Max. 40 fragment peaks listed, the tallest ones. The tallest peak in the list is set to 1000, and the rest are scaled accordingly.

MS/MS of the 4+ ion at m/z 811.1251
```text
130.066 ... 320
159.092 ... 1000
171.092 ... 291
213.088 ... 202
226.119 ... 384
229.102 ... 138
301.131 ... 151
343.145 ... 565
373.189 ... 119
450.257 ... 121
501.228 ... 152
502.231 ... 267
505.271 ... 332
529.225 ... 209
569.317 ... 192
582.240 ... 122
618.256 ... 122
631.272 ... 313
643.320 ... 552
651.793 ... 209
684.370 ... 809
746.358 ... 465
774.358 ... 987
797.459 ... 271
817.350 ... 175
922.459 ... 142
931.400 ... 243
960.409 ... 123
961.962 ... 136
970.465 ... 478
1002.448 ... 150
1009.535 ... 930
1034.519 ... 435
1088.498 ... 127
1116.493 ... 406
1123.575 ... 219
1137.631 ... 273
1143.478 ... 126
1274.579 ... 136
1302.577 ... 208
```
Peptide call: RSTSGPGMPMNWPQFEEWNPDLPHTTTK (good, 90%)
Mods: none | Calculated mass: 3240.4757 Da | Explained intensity: 76% | Observed mass: 3240.471 Da | Order taken from the database: R1-G7, P9-M10, P13-W18, P20-D21, P23-H24, T25-K28
Fragment ions: 159.09 (W immonium), 774.36 (b8), 1009.54 (y9), 684.37 (y6), 343.15 (int. PMN), 643.32 (b7), 970.47 (y16++), 1116.49 (b11), 226.12 (int. PQ), 505.27 (y9++), 631.27 (int. PQFEE), 797.46 (y7), 502.23 (int. PQFE), 1123.58 (y10), 651.79 (b12++), 529.23 (int. PMNW), 1302.58 (b12), 213.09 (int. PD), 817.35 (int. PQFEEW), 301.13 (int. NW), 1002.45 (b10), 229.10 (int. MP), 961.96 (y16-NH3++), 1274.58 (a12), 1088.50 (a11), 450.26 (y4), 373.19 (int. PQF)

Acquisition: The sample originates from Homo sapiens. Fragmentation = HCD.